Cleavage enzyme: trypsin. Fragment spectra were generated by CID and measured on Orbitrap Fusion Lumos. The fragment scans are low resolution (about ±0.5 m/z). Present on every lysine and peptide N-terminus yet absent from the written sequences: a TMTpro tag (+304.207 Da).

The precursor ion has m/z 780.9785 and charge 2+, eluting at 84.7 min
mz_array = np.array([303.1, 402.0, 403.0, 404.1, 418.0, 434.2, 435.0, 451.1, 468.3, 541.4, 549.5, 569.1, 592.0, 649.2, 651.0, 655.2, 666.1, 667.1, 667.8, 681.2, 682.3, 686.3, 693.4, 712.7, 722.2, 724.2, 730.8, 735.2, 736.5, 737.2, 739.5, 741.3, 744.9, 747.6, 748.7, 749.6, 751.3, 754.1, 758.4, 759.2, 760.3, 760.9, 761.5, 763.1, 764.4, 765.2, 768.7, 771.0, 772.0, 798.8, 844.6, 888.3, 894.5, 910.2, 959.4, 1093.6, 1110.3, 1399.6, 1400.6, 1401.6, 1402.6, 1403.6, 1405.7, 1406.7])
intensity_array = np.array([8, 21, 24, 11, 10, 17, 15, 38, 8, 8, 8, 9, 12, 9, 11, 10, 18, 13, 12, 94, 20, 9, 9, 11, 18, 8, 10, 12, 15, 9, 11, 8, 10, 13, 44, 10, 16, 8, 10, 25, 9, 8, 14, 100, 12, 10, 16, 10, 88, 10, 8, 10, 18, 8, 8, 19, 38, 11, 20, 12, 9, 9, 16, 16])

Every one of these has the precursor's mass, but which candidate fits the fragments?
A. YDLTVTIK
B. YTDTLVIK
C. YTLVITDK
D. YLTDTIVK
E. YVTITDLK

Result: C, YTLVITDK. The counts of b and y ions that match are 5 for A, 5 for B, 8 for C, 6 for D and 4 for E.

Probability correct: 0.90
Identified fragments:
ion	m/z
y1-17	434.2
y1	451.1
b1	468.3
b2	569.1
y3-18	649.2
parent-18^2	772.0
b5	894.5
y7	1093.6
b7	1110.3